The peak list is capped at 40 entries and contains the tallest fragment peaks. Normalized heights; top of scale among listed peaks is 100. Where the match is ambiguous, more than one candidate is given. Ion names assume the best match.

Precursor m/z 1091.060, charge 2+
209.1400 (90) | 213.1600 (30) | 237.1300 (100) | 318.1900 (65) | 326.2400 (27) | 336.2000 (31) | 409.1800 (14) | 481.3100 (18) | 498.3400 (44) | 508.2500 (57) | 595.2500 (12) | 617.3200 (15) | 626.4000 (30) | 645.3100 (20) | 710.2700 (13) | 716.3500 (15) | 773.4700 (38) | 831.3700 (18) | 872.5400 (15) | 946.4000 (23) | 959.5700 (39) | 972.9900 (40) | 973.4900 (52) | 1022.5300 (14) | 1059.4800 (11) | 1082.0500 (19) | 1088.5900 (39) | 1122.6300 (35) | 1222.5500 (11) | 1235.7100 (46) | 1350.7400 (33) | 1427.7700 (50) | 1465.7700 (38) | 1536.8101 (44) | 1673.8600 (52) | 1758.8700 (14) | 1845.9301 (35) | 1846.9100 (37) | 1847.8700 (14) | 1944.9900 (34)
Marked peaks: a(2) 209.14, b(2) 237.13, b(3)-H2O 318.19, b(3) 336.20, internal-VGDH 409.18, y(4)-NH3 481.31, y(4) 498.34, b(5) 508.25, a(6) 617.32, y(6) 626.40, b(6) 645.31, b(7) 716.35, y(7) 773.47, b(8) 831.37, y(8) 872.54, b(9) 946.40, y(9) 959.57, y(18)^2 972.99, y(18)^2 M+1 973.49, y(19)^2 1022.53, b(10) 1059.48, p-H2O^2 1082.05, y(10) 1122.63, b(11) 1222.55, y(11) 1235.71, y(12) 1350.74, y(13) 1465.77, y(14) 1536.81, y(15) 1673.86, y(17) 1845.93, y(18) 1944.99
Top hit: HVVGDHADDLYSVFGAPILR
Estimated probability: 0.99
Modifications: none; Elemental formula: C99H149N27O29; From protein: Liver carboxylesterase 1F (Ces1f, Q64573); Protein's organism: Rattus norvegicus; Residues whose order the peaks leave open: G4-D5, G15-A16, P17-R20

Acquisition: Taxonomy: Rattus norvegicus. The study compares the hepatotoxicity of 3-n-butylphthalide and its major metabolites in primary human and rat hepatocytes, and maps covalent protein adducts formed by the reactive metabolite 3-OH-NBP. It also tests whether glutathione or N-acetylcysteine reduces these adducts. The single deposited run appears to be a control sample from rat hepatocytes. Cleaved with trypsin. The measurements were made on Q Exactive HF-X.